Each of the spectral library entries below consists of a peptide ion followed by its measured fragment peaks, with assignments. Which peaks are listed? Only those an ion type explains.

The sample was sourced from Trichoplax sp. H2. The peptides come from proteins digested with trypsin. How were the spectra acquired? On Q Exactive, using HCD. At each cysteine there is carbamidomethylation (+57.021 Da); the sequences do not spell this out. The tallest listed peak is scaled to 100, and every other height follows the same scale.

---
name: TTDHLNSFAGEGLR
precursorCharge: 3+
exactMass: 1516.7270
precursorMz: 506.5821
mz: [74.06,84.05,86.10,87.06,88.04,102.06,110.07,120.08,158.09,175.12,185.09,244.09,288.20,345.22,474.27,531.29,602.33,769.34]
intensity: [14,12,100,6,14,5,14,80,4,19,7,4,4,13,4,30,21,4]
ann: ["a1","Imm-E-18","Imm-L/I","Imm-N","Imm-D","Imm-E","Imm-H","Imm-F","y1-17","y1","b2-18","internal GEG","y2","y3","y4","y5","y6","b7"]
Confidence in the match: very strong

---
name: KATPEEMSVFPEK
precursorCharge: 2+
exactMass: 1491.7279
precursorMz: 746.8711
mz: [120.08,129.10,130.09,147.11,173.09,182.13,183.11,199.11,200.14,227.10,258.15,276.16,283.18,284.16,301.19,355.20,356.15,373.21,502.26,520.27,596.78,619.34,647.30,656.33,673.29,706.38,737.87,738.37,837.42,966.45,973.47,1095.50,1102.52,1120.53,1192.55,1293.61,1346.63,1364.63]
intensity: [16,92,15,28,4,12,11,13,31,27,8,9,5,9,32,9,11,100,3,28,13,3,18,4,4,5,16,16,12,4,13,3,9,28,72,15,3,10]
ann: ["Imm-F","y1-18","y1-17","y1","internal AT","b2-18","b2-17","internal TP","b2","internal PE","y2-18","y2","b3-18","b3-17","b3","y3-18","internal PEE","y3","y4-18","y4","y10^2","y5","y11^2","b6","internal PEEMSV","y6","precursor-18^2","precursor-17^2","y7","y8","b9","y9","b10-18","b10","y10","y11","b12","y12"]
Confidence in the match: very strong

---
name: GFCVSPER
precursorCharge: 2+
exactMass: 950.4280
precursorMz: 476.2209
mz: [70.07,72.08,84.04,102.06,120.08,133.04,175.12,177.10,205.10,232.11,260.11,401.21,488.25,587.31,747.35]
intensity: [23,54,5,3,60,17,10,100,19,10,3,3,25,8,3]
ann: ["Imm-P","Imm-V","Imm-E-18","Imm-E","Imm-F","Imm-C(cam)","y1","a2","b2","internal CV-28","internal CV","y3","y4","y5","y6"]
Confidence in the match: very strong

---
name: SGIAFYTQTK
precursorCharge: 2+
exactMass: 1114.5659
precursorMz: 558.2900
mz: [84.04,84.08,86.10,101.07,120.08,129.10,130.09,136.08,143.12,147.11,157.13,171.11,185.13,248.16,258.14,329.18,477.26,640.33,787.40,858.43]
intensity: [8,19,100,8,11,22,7,13,2,12,15,2,17,1,8,2,4,2,5,8]
ann: ["Imm-Q-17","Imm-K-17","Imm-L/I","Imm-Q","Imm-F","y1-18","y1-17","Imm-Y","internal GI-28","y1","internal IA-28","internal GI","internal IA","y2","b3","b4","y4","y5","y6","y7"]
Confidence in the match: very strong

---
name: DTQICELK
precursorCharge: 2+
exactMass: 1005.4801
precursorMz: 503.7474
mz: [74.06,84.04,84.08,86.10,88.04,101.07,102.06,129.10,130.09,147.11,189.09,199.07,217.08,260.20,327.13,371.23,386.70,403.17,549.27,662.36,773.38,790.41]
intensity: [21,20,34,100,14,28,12,61,19,38,34,15,15,21,9,4,11,5,20,17,10,8]
ann: ["Imm-T","Imm-E-18","Imm-K-17","Imm-L/I","a1","Imm-Q","Imm-E","y1-18","y1-17","y1","a2","b2-18","b2","y2","b3-18","y3-18","y6-18^2","internal ICE","y4","y5","y6-17","y6"]
Confidence in the match: very strong